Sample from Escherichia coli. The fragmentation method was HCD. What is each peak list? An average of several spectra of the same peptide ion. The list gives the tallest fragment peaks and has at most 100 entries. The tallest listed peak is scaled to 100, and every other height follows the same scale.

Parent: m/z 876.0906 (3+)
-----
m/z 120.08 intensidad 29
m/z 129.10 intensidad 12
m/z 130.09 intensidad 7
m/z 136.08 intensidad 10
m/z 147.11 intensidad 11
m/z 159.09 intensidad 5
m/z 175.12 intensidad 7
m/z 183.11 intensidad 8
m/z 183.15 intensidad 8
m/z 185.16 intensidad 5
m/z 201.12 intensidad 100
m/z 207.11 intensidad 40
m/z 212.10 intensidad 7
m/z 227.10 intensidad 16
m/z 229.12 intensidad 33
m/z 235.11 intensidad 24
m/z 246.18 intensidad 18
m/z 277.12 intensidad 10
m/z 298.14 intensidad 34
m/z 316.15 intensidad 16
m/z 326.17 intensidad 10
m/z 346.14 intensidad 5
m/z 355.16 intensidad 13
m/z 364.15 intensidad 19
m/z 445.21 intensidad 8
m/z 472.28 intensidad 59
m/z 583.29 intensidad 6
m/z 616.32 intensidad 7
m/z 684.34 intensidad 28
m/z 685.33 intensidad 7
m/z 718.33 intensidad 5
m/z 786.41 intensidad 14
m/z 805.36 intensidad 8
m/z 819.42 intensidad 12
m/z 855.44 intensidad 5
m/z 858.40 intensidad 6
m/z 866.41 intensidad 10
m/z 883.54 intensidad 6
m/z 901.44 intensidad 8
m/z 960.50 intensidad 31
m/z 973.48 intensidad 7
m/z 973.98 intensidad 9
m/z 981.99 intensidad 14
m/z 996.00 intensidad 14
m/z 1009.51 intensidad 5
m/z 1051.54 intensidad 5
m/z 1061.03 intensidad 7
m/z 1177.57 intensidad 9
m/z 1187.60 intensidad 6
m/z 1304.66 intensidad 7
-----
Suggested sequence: DISFE[Carboxy]APNAPHVFQKDWQPEVK 0.99
Modifications: carboxylation on E5; Elemental formula: C120H172N30O37; Matched intensity: 71%; Bond coverage: 11 of 21; Source protein: Protein-export protein SecB (secB, P0AG86)
Peak identities:
147.11,y1
246.18,y2
472.28,y4
786.41,y6
901.44,y7
1304.66,y10
819.42,y13^2
960.50,y16^2
996.00,y17^2
229.12,b2
316.15,b3
129.10,y1-H2O
130.09,y1-NH3
298.14,b3-H2O
445.21,b4-H2O
201.12,a2
207.11,internal-SF-CO
212.10,internal-PN
227.10,internal-PE
235.11,internal-SF
326.17,internal-PEV
355.16,internal-QPE
616.32,internal-PNAPHV
120.08,imm. F
159.09,imm. W